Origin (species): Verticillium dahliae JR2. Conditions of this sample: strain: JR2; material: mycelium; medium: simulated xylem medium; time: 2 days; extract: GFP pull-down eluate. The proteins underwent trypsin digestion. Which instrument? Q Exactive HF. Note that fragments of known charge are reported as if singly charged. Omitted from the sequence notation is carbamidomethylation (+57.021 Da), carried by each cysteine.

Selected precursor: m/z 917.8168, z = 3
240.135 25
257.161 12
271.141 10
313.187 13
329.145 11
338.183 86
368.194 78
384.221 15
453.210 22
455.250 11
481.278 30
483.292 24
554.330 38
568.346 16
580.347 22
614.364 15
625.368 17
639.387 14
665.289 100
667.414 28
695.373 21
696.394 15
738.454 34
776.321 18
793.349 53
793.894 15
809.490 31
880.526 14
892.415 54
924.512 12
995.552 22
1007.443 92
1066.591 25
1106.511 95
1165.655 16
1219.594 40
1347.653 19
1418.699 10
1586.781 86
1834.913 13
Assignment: AAVGALALAAADAVPAAQLVDVQPDDYR (prob. 99%)
Molecular formula: C121H195N33O40; Calculated monoisotopic mass: 2750.4239 Da; Precursor error: +1.7 ppm; Intensity explained: 89%; Backbone bonds with an ion: 19 of 27
Peak identities: 338.183 y2+ | 453.210 y3+ | 665.289 y5+ | 793.349 y6+ | 892.415 y7+ | 1007.443 y8+ | 1106.511 y9+ | 1219.594 y10+ | 1347.653 y11+ | 1418.699 y12+ | 1586.781 y14+ | 793.894 y14++ | 483.292 b6+ | 554.330 b7+ | 667.414 b8+ | 738.454 b9+ | 809.490 b10+ | 880.526 b11+ | 995.552 b12+ | 1066.591 b13+ | 1165.655 b14+ | 776.321 y6-NH3+ | 240.135 int(PAA) | 271.141 int(AAQ) | 313.187 int(AQL) | 329.145 int(AAAD) | 368.194 int(PAAQ) | 384.221 int(AAQL) | 481.278 int(PAAQL) | 580.347 int(PAAQLV)